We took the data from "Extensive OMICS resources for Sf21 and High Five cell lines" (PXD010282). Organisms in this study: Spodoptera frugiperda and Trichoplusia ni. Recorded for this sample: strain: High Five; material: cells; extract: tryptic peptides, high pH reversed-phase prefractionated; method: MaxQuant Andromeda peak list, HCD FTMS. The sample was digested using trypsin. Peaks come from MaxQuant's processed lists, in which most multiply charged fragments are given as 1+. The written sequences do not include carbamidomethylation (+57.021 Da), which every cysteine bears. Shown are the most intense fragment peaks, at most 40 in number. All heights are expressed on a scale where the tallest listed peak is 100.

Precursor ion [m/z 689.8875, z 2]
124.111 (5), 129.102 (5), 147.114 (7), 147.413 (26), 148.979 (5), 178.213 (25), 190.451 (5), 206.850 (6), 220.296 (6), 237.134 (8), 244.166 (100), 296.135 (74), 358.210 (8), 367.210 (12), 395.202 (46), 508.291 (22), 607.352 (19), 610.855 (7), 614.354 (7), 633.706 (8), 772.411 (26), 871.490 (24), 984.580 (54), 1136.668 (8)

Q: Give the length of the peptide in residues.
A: 14 residues in total.

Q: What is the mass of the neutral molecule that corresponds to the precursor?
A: 1377.760 Da = 2 × (m/z − 1.00728).

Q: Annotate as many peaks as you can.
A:
y1 147.114
y2 244.166
y6 614.354
y8 772.411
y9 871.490
y10 984.580
y12^2+ 610.855
b3 296.135
b4 395.202
b5 508.291
b6 607.352
y1-H2O 129.102
a4 367.210
int(HV) 237.134

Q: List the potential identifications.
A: TGHVIVASGVVDPK
Estimated probability: 0.99

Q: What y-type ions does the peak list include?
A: y1, y2, y6, y8, y9, y10 and y12.

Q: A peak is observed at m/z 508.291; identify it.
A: Identity of m/z 508.291: b5 - the first 5 residues (TGHVI), charge 1+.

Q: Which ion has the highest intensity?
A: m/z 244.166 is due to y2, that is, the last 2 residues (PK), charge 1+.

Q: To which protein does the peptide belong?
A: Protein 4.1 homolog isoform X1 (LOC113494423, A0A7E5VJS5, Trichoplusia ni), residues 1294 to 1307.